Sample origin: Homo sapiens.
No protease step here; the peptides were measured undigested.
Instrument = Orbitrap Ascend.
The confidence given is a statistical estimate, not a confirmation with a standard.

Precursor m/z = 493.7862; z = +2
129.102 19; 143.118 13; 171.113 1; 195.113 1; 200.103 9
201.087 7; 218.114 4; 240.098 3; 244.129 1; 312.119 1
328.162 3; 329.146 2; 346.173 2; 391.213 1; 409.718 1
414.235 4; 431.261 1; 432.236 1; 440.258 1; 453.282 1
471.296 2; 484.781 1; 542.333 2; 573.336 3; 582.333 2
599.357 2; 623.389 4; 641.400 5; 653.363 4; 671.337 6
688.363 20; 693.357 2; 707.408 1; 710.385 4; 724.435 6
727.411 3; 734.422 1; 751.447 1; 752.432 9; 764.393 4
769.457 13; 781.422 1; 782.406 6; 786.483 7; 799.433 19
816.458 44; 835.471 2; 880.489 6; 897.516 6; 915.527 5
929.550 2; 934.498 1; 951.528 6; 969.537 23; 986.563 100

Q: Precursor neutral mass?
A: First m/z − 1.00728, then × 2: 985.558 Da.

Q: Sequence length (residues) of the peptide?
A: 9 residues long.

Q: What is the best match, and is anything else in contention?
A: GLKDKVQQA
How sure: almost certain, 99%
Close rivals: none found

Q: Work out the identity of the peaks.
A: 143.12 -> a2, 171.11 -> b2, 200.10 -> y2-H2O, 201.09 -> y2-NH3, 218.11 -> y2, 244.13 -> KD internal, 328.16 -> y3-H2O, 329.15 -> y3-NH3, 346.17 -> y3, 414.24 -> b4, 440.26 -> b8-H2O++, 471.30 -> KDKV internal, 484.78 -> p-H2O++, 542.33 -> b5, 573.34 -> y5, 623.39 -> b6-H2O, 641.40 -> b6, 671.34 -> y6-NH3, 688.36 -> y6, 751.45 -> b7-H2O, 752.43 -> b7-NH3, 769.46 -> b7, 799.43 -> y7-NH3, 816.46 -> y7, 880.49 -> b8-NH3, 897.52 -> b8, 929.55 -> y8, 986.56 -> p

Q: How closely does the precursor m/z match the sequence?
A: Theoretical m/z = 493.7851, thus error = +2.2 ppm.

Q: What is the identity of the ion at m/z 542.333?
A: Peak at m/z 542.333, assigned b5: the first 5 residues (GLKDK), charge 1+.